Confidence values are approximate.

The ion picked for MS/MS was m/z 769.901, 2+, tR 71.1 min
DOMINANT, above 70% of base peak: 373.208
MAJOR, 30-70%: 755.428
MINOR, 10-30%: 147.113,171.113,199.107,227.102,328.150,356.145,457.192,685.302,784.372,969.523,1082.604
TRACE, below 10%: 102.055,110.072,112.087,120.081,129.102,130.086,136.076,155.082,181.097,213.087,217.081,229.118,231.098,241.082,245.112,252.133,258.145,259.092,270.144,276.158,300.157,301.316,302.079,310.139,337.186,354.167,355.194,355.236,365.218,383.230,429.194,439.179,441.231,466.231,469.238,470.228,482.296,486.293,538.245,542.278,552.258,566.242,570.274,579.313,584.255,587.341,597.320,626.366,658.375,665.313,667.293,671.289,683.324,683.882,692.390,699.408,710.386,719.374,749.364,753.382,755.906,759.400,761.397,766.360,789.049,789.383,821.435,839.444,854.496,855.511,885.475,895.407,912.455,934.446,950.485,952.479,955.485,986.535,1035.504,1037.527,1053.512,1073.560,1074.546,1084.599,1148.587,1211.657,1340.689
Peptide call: TPEEIDVPATIPEK, probability 99%
Matched intensity: 82%
Bond coverage: 13 of 13
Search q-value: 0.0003
Measured neutral mass: 1537.787 Da
Order not fixed by the main ion series: none
Fragment ions: y3 at 373.208; y7 at 755.428; b4 at 457.192; internal PE at 227.102; b2 at 199.107; y9 at 969.523; internal PEE at 356.145; a2 at 171.113; b6 at 685.302; y1 at 147.113; b3 at 328.150; b7 at 784.372; y10 at 1082.604; y8 at 854.496; b5 at 570.274; y11 at 1211.657; y13^2 at 719.374; internal PEEID at 584.255; internal PAT-H2O at 252.133; y4 at 486.293; y1-H2O at 129.102; y12 at 1340.689; internal PEEIDV at 683.324; b7-H2O at 766.360; b3-H2O at 310.139; internal EE at 259.092; a5 at 542.278; imm E at 102.055; y1-NH3 at 130.086; internal PAT at 270.144; b4-H2O at 439.179; y2 at 276.158; internal PATI at 383.230; y3-H2O at 355.194; a4 at 429.194; y2-H2O at 258.145; y5 at 587.341; b5-H2O at 552.258; b6-H2O at 667.293; internal TIPE at 441.231; b10 at 1053.512; internal ID at 229.118; b11-H2O at 1148.587; internal EE-H2O at 241.082; y11-H2O^2 at 597.320; b10-H2O at 1035.504; parent-NH3^2 at 761.397; b2-H2O at 181.097; internal EE-CO at 231.098; y6 at 658.375; b9-H2O at 934.446; a3 at 300.157

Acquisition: Sample origin: Mus musculus. The digestion used trypsin. Run on Q Exactive HF, fragmented with HCD.